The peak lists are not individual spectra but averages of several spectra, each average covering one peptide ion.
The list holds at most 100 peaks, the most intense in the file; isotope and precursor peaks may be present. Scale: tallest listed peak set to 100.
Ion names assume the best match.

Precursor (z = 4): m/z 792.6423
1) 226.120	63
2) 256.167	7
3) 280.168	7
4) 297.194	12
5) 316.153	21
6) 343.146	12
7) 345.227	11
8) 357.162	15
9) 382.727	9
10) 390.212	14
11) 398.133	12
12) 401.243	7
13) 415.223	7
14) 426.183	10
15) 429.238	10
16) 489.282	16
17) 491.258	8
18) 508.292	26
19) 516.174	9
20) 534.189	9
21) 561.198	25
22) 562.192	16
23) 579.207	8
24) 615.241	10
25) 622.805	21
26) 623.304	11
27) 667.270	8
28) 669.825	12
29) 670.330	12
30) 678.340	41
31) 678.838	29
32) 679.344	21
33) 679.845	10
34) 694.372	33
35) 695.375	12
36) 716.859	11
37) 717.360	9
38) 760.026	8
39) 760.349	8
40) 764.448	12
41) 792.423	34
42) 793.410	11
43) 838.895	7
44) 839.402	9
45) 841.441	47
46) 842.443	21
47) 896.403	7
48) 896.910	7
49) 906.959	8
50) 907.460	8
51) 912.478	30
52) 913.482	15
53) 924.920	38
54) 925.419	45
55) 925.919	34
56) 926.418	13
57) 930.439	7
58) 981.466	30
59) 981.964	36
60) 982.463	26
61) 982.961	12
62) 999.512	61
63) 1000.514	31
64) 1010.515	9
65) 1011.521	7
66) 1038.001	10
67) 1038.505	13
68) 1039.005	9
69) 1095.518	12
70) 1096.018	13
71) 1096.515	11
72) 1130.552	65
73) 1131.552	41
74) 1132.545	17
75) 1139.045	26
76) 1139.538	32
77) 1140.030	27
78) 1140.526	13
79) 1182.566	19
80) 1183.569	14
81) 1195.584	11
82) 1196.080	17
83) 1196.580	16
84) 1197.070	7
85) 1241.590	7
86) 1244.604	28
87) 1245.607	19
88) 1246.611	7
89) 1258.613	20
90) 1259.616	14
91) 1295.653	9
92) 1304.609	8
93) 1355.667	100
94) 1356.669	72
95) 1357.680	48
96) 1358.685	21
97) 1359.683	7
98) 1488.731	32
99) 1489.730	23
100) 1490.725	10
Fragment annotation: 345.227 [y3 +AVR], 508.292 [y4 +Y], 694.372 [y5 +W], 841.441 [y6 +F], 912.478 [y7 +A], 999.512 [y8 +S], 1130.552 [y9 +M], 1258.613 [y10 +Q], 1355.667 [y11 +P], 678.340 [y11++], 256.167 [b3 +IAA], 930.439 [b9], 1244.604 [b12 +KGE], 622.805 [b12++], 1488.731 [b14 +IM], 906.959 [b17++ +PNI], 1241.590 [y10-NH3], 669.825 [y11-NH3++], 1010.515 [b19-H2O++], 226.120 [PQ internal], 343.146 [MPN internal], 357.162 [PQM internal], 623.304 [b12++ isotope], 670.330 [y11-NH3++ isotope], 678.838 [y11++ isotope], 679.344 [y11++ 2nd isotope], 679.845 [y11++ 3rd isotope], 695.375 [y5 isotope], 842.443 [y6 isotope], 907.460 [b17++ isotope], 913.482 [y7 isotope], 1000.514 [y8 isotope], 1131.552 [y9 isotope], 1132.545 [y9 2nd isotope], 1245.607 [b12 isotope], 1246.611 [b12 2nd isotope], 1259.616 [y10 isotope], 1356.669 [y11 isotope], 1357.680 [y11 2nd isotope], 1358.685 [y11 3rd isotope], 1489.730 [b14 isotope], 1490.725 [b14 2nd isotope]
Interpretation: IAATMENAQKGEIMPNIPQMSAFWYAVR
Match probability: 0.99
Intensity explained: 56% | Species: Escherichia coli

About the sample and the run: Organism: Escherichia coli. Tandem mass spectra were obtained by HCD.